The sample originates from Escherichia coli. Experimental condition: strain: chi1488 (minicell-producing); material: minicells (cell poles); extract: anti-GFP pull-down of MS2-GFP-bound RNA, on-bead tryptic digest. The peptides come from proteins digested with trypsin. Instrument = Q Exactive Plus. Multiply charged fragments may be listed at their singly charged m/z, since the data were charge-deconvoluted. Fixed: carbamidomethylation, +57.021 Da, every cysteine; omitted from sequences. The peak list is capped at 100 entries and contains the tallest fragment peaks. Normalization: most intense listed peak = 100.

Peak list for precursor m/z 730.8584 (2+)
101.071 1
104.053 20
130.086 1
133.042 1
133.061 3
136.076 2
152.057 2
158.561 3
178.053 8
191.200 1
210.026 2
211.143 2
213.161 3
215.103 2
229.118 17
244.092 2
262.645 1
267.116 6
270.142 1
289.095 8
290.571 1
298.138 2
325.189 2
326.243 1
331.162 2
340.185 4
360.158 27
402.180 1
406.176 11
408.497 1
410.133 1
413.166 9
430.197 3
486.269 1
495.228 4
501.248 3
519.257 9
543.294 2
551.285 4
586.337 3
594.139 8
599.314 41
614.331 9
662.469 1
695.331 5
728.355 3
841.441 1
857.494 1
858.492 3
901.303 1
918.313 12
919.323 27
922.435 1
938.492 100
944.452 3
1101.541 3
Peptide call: IDMYPLEPGSNPK
ID confidence: confident, 99%
Error: +0.4 ppm
Explained intensity: 56%
Bonds covered: 6 of 12
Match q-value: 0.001
From protein: Elongation factor G (fusA, P0A6N0)
Protein positions: 520-532
Species: Escherichia coli
Stretches of unproven order: I1-D2, P8-K13
Fragment assignments: 599.314 is y_6, 728.355 is y_7, 841.441 is y_8, 938.492 is y_9, 551.285 is y_10^2, 229.118 is b_2, 360.158 is b_3, 130.086 is y_1-NH3, 211.143 is internal PL, 340.185 is internal PLE, 104.053 is imm(M), 136.076 is imm(Y)